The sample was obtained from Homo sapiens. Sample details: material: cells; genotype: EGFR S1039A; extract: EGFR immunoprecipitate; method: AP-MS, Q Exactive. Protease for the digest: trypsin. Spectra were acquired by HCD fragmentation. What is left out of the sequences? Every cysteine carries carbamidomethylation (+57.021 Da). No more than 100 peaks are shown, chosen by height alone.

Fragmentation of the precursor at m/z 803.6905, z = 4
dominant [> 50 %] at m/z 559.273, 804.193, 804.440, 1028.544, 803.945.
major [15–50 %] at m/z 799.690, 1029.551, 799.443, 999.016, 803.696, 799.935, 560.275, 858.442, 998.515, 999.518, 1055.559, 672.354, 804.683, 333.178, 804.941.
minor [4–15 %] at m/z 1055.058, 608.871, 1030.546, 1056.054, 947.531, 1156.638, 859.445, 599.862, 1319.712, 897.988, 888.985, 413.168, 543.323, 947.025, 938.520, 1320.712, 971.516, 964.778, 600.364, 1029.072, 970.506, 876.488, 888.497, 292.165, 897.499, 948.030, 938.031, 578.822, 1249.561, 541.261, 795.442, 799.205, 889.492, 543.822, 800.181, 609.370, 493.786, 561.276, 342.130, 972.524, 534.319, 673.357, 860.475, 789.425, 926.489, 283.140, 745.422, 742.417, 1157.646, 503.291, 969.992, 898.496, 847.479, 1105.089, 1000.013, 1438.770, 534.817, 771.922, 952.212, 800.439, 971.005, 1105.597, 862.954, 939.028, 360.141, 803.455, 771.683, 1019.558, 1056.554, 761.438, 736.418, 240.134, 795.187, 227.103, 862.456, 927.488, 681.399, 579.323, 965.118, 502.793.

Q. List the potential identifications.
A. ETEFKKIKVLGSGAFGTVYKGLWIPEGEK
Confidence: 99%

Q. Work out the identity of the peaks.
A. 227.103 internal PE, 292.165 internal YK, 333.178 y3, 342.130 b3-H2O, 360.141 b3, 413.168 internal PEGE, 493.786 b8-H2O^2, 502.793 b8^2, 541.261 y5-H2O, 543.323 b9-H2O^2, 543.822 b9-H2O^2 iso1, 559.273 y5, 560.275 y5 iso1, 561.276 y5 iso2, 578.822 y10^2, 579.323 y10^2 iso1, 599.862 b10-H2O^2, 600.364 b10-H2O^2 iso1, 608.871 b10^2, 609.370 b10^2 iso1, 672.354 y6, 673.357 y6 iso1, 736.418 b14-NH3^2, 799.205 parent-H2O^4, 799.443 parent-NH3^4, 799.690 parent-NH3^4 iso1, 799.935 parent-NH3^4 iso2, 800.181 parent-NH3^4 iso3, 803.696 parent^4, 803.945 parent^4 iso1, 804.193 parent^4 iso2, 804.440 parent^4 iso3, 847.479 b23^3, 858.442 y7, 859.445 y7 iso1, 862.456 y15^2, 862.954 y15^2 iso1, 876.488 b7, 888.497 b17-H2O^2, 888.985 b17-NH3^2, 889.492 b17-NH3^2 iso1, 897.499 b17^2, 897.988 y16^2, 898.496 y16^2 iso1, 926.489 y17^2, 938.031 b18-H2O^2, 938.520 b18-NH3^2, 939.028 b18-NH3^2 iso1, 947.025 b18^2, 947.531 b18^2 iso1, 948.030 b18^2 iso2, 969.992 y18^2, 971.516 y8, 972.524 y8 iso1, 998.515 y19^2, 999.016 y19^2 iso1, 999.518 y19^2 iso2, 1000.013 y19^2 iso3, 1019.558 b19-H2O^2, 1028.544 y9, 1029.551 y9 iso1, 1030.546 y9 iso2, 1055.058 y20^2, 1055.559 y20^2 iso1, 1056.054 y20^2 iso2, 1056.554 y20^2 iso3, 1156.638 y10, 1157.646 y10 iso1, 1319.712 y11, 1320.712 y11 iso1

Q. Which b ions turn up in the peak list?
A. b3, b7, b8, b10, b17, b18 and b23.